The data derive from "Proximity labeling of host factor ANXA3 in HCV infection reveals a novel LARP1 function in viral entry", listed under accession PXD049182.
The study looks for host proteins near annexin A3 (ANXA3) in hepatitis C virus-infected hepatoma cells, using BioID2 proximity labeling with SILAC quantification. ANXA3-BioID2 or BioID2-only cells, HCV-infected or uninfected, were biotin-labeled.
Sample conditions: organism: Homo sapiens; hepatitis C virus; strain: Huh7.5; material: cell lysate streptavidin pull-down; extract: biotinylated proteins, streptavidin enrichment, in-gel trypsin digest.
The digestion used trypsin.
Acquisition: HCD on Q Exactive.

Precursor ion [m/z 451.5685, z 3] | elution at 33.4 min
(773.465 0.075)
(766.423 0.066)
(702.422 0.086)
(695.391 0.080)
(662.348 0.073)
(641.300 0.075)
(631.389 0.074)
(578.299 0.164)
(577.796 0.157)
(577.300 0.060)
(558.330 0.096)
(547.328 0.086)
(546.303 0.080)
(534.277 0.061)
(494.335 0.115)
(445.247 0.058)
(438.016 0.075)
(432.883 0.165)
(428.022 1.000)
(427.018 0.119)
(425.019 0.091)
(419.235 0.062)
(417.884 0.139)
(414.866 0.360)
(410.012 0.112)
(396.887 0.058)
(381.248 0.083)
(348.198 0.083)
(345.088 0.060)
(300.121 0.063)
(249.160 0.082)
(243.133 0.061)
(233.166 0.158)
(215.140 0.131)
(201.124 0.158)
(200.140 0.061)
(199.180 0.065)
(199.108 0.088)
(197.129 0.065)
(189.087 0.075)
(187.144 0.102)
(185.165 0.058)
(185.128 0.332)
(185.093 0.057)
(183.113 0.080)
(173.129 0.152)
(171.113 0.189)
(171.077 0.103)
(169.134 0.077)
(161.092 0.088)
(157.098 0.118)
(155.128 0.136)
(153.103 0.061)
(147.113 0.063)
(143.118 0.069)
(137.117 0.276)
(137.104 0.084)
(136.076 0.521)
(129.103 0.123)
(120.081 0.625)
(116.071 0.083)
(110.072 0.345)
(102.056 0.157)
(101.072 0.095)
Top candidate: TPSTEAAHIM[Oxidation]LR[Label:13C(6)15N(4)]
Match probability: 99%
Formula: C50[13C]6H95N13[15N]4O19S
Precursor error: +3.2 ppm
Bonds covered: 9 of 11
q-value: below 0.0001
Protein match: Tight junction protein 1 (TJP1, Q07157)
Position in protein: 976-987
Precursor neutral mass: 1351.684 Da
Fragment assignments:
Imm-E 102.056
Imm-H 110.072
a2 171.113
y1 185.128
b2 199.108
y5(2+) 348.198
y3-CH4SO 381.248
y11(3+) 417.884
y7(2+) 419.235
y3 445.247
y4-CH4SO 494.335
y9(2+) 534.277
y4 558.330
y10(2+) 577.796
y10(2+) M+1 578.299
y5-CH4SO 631.389
y5 695.391
y6 766.423
y7-CH4SO 773.465